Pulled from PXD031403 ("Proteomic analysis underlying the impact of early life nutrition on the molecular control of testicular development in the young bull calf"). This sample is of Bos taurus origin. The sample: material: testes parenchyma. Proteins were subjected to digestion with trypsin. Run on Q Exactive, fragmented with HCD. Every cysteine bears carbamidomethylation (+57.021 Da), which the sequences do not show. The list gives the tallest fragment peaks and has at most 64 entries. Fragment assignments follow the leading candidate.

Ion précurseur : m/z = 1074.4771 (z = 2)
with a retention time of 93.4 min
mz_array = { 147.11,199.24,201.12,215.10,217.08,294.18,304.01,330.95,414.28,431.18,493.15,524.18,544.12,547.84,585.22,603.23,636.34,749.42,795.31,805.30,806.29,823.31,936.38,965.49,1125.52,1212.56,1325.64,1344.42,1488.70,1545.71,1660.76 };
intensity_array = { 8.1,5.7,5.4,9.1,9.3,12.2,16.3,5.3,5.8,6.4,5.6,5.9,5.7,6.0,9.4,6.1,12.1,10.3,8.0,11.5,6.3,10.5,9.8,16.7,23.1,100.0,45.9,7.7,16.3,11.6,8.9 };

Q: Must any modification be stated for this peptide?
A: Yes. Reportable: deamidation on N6.

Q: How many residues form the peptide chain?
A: Number of residues: 19.

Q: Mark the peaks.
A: 147.11 is y1 +K, 294.18 is y2 +F, 636.34 is y5 +NDL, 749.42 is y6 +L, 965.49 is y8 +SE, 1125.52 is y9 +C, 1212.56 is y10 +S, 1325.64 is y11 +I, 1488.70 is y12 +Y, 1545.71 is y13 +G, 1660.76 is y14 +N(deam), 215.10 is b2 +VD, 431.18 is b4 +TD, 603.23 is b6 +GN(deam), 823.31 is b8 +GY, 936.38 is b9 +I, 585.22 is b6-H2O, 805.30 is b8-H2O, 806.29 is b8-NH3, 201.12 is internal-IS, 217.08 is internal-DT

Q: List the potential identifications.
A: VDTDGN(deam)GYISCSELNDLFK
P(correct): 98%

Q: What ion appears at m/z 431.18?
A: The peak at m/z 431.18 comes from b4, that is, the first 4 residues (VDTD), charge 1+.

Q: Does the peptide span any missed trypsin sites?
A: None were missed.